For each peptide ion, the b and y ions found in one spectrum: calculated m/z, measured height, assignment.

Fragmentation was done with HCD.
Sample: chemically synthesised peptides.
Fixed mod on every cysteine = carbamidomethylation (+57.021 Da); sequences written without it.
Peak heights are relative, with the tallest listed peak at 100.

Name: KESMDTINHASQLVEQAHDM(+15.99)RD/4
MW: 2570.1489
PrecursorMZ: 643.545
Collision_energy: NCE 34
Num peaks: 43
134.045 39 y1
173.092 4 b3^2+
258.145 39 b2
290.146 26 y2
345.137 61 y5^2+
380.656 22 y6^2+
437.181 100 y3
444.685 13 y7^2+
476.217 4 b4
509.206 13 y8^2+
528.743 52 b9^2+
551.586 17 y14^3+
552.208 43 y4
558.741 17 y9^2+
564.261 30 b10^2+
589.601 9 y15^3+
591.244 26 b5
607.777 35 b11^2+
615.283 17 y10^2+
628.304 17 b17^3+
660.978 9 y17^3+
671.806 57 b12^2+
679.312 4 y11^2+
689.267 65 y5
692.292 22 b6
699.320 9 y18^3+
712.332 9 b19^3+
722.828 26 y12^2+
728.348 43 b13^2+
758.346 22 y13^2+
760.304 35 y6
772.011 17 y20^3+
777.883 13 b14^2+
805.376 17 b7
815.025 9 y21^3+
826.876 17 y14^2+
842.404 13 b15^2+
883.897 13 y15^2+
888.363 22 y7
919.419 48 b8
940.439 4 y16^2+
1017.405 35 y8
1116.474 17 y9

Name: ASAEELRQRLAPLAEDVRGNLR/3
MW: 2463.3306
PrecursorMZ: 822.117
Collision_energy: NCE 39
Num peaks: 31
159.076 17 b2
175.119 38 y1
230.114 3 b3
288.203 5 y2
308.188 2 y5^2+
357.722 100 y6^2+
359.156 6 b4
402.246 2 y3
415.236 8 y7^2+
459.267 23 y4
488.199 5 b5
515.275 2 y9^2+
521.275 19 b9^2+
577.817 4 b10^2+
601.283 2 b6
613.336 5 b11^2+
620.344 8 y11^2+
655.862 5 y12^2+
712.404 6 y13^2+
714.437 11 y6
718.404 4 b13^2+
753.923 5 b14^2+
757.384 7 b7
818.444 7 b15^2+
829.464 3 y7
854.484 2 y15^2+
875.958 49 b16^2+
925.492 4 b17^2+
958.506 1 y8
1032.053 4 b19^2+
1154.628 3 b10

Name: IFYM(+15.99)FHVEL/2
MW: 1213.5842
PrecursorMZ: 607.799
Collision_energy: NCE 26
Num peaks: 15
132.102 4 y1
261.160 35 b2
360.213 1 y3
424.223 5 b3
477.731 15 b7^2+
497.272 6 y4
542.252 9 b8^2+
551.257 15 y8^2+
571.258 2 b4
644.340 10 y5
791.376 17 y6
855.386 4 b6
954.439 100 y7
1083.497 5 b8
1101.507 34 y8

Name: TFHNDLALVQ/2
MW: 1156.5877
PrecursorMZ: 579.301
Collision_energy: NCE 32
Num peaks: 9
147.076 100 y1
246.145 38 y2
386.182 13 b3
500.225 8 b4
615.252 13 b5
728.336 28 b6
799.373 86 b7
912.457 62 b8
1011.526 9 b9